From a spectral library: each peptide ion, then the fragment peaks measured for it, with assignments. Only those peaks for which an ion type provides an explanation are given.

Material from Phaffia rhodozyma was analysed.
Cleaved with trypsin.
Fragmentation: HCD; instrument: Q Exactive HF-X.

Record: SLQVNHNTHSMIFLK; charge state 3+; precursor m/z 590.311
110.071 135 = immonium H
120.081 85 = immonium F
129.102 180 = y1-H2O
130.086 128 = y1-NH3
147.113 211 = y1
173.128 999 = a2
183.112 28 = b2-H2O
201.123 202 = b2
242.186 33 = y2-H2O
260.197 157 = y2
329.181 85 = b3
407.264 116 = y3
520.349 43 = y4
550.764 35 = b10-H2O++
559.769 95 = b10++
614.320 60 = y10++
616.285 79 = b11-H2O++
625.290 74 = b11++
651.387 25 = y5
662.828 36 = y11-NH3++
671.339 81 = y11++
681.830 64 = b12++
712.361 59 = y12-NH3++
720.874 80 = y12++
738.420 84 = y6
775.896 69 = y13-H2O++
776.393 188 = y13-NH3++
784.902 67 = y13++
875.473 31 = y7
894.447 80 = b8
976.524 30 = y8
1090.570 47 = y9
Posterior probability: 99%